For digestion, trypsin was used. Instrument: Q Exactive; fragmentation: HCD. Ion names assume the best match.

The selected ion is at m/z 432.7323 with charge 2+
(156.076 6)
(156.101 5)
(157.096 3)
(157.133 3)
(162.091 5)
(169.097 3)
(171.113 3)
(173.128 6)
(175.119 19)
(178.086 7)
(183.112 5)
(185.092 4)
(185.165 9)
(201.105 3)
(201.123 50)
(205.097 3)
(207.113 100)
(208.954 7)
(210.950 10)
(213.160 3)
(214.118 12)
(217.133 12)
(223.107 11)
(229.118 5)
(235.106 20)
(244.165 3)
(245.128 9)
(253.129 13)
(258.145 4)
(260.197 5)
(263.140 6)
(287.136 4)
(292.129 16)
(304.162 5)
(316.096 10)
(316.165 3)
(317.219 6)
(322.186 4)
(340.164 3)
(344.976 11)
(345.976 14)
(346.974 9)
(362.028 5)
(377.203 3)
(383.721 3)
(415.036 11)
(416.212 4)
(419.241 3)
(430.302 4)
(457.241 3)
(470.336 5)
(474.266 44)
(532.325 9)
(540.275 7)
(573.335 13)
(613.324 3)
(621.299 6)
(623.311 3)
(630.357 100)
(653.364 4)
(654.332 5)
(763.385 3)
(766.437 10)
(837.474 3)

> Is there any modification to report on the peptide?
None.

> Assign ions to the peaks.
175.119: y_1, 304.162: y_2, 474.266: y_4, 573.335: y_5, 630.357: y_6, 235.106: b_2, 292.129: b_3, 287.136: y_2-NH3, 457.241: y_4-NH3, 613.324: y_6-NH3, 207.113: a_2, 157.096: internal GV, 171.113: internal GI, 205.097: internal FG, 214.118: internal GVG

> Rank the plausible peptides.
SFGVGIER
Posterior probability: 98%
Alternative assignments: none found